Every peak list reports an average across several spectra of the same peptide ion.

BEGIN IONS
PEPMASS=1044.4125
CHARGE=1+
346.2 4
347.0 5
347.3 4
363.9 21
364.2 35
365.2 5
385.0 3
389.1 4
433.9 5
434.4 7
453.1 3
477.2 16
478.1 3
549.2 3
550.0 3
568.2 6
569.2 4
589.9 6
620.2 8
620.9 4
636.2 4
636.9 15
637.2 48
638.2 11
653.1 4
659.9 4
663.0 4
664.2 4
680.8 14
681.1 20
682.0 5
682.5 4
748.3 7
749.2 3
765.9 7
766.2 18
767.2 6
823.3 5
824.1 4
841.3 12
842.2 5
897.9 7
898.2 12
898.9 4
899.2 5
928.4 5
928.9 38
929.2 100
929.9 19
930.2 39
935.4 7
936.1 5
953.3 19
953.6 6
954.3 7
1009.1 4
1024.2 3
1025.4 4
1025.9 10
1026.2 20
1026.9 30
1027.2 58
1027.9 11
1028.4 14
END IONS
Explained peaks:
ion	m/z
y3	364.2
y4	477.2
y5	637.2
y6	766.2
y7	929.2
b5	681.1
b6	841.3
b7	898.2
precursor-18	1026.2
precursor-17	1027.2
y3 isotope	365.2
y4 isotope	478.1
y5 isotope	638.2
b5 isotope	682.0
y6 isotope	767.2
b6 isotope	842.2
Best match: DYEC[+57.0215]LC[+57.0215]GK (prob. 0.99)
Elemental formula: C42H65N11O16S2 | Monoisotopic mass: 1043.4052 Da | Intensity explained: 48% | Backbone bonds with an ion: 7 of 7 | Organism: Escherichia coli | Order taken from the database: none

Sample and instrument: The sample material stems from Escherichia coli. Fragmentation | CID. Fragment m/z values are accurate only to about 0.5.